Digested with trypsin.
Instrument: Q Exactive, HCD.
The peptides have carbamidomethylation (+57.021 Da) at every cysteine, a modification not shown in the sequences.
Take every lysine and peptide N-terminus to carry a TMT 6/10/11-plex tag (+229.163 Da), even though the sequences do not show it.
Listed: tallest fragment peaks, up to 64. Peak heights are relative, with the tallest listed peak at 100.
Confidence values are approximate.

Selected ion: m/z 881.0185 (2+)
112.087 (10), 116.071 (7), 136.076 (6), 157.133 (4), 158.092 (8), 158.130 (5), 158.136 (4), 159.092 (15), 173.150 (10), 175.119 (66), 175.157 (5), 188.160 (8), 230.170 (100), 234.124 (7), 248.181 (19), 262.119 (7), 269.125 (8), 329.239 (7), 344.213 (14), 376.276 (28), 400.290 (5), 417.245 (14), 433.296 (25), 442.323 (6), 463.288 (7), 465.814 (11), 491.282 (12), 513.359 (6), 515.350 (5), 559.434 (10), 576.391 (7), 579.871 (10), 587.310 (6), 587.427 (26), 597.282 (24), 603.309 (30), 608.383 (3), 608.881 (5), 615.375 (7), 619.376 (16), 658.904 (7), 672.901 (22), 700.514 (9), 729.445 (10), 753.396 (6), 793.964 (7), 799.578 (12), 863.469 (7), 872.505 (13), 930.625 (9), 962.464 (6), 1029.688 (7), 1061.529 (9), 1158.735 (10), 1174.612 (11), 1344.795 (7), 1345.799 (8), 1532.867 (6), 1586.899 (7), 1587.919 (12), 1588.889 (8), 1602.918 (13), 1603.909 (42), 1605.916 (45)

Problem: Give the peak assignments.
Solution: {"175.119": "y1", "417.245": "y3", "603.309": "y5", "962.464": "y8", "1061.529": "y9", "1174.612": "y10", "587.427": "b1", "700.514": "b2", "799.578": "b3", "930.625": "b4", "1029.688": "b5", "515.350": "b5++", "1158.735": "b6", "579.871": "b6++", "608.383": "b7++", "1344.795": "b8", "672.901": "b8++", "729.445": "b9++", "793.964": "b10++", "158.092": "y1-NH3", "559.434": "a1", "872.505": "precursor-NH3++", "112.087": "imm. R-NH3", "230.170": "tag ion", "1345.799": "b8 iso1"}

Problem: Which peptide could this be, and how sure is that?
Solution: KLVMVEGELER
Chance of being right: 99%
Lower-ranked matches: nothing close

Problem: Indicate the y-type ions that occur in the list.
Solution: y1, y3, y5, y8, y9 and y10.